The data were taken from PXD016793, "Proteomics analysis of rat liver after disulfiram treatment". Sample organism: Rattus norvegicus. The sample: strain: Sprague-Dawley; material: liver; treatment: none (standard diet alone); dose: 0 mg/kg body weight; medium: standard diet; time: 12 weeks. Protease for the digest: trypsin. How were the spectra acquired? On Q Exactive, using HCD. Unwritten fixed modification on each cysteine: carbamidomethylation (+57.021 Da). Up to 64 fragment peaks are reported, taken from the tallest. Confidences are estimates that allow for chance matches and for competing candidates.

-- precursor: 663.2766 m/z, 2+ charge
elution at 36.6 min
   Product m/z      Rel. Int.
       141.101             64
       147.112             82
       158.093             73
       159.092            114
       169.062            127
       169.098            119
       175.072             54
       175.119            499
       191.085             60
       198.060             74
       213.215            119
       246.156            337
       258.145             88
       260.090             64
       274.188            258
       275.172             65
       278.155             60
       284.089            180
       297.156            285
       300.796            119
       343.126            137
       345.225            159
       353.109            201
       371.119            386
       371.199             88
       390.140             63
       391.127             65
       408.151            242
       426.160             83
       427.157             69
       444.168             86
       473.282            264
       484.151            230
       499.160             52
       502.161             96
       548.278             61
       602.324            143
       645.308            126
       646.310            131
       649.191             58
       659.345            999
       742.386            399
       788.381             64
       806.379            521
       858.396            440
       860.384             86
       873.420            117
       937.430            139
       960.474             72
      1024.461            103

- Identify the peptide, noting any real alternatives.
  EGDSMM(+15.99)GEQVAR
Posterior probability: 0.99

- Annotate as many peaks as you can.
  y(1)-17 at 158.093 | b(2)-18 at 169.062 | y(1) at 175.119 | y(2) at 246.156 | int. GDS at 260.090 | b(3)-18 at 284.089 | y(3) at 345.225 | b(4)-18 at 371.119 | int. GDSM at 391.127 | y(4) at 473.282 | b(5)-18 at 502.161 | y(5) at 602.324 | b(6)-18 at 649.191 | y(6) at 659.345 | y(7)-64 at 742.386 | y(7)-18 at 788.381 | y(7) at 806.379 | y(8)-64 at 873.420 | y(8) at 937.430 | y(9) at 1024.461

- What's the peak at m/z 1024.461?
  The peak at m/z 1024.461 comes from y(9), that is, the last 9 residues (SMMGEQVAR), charge 1+.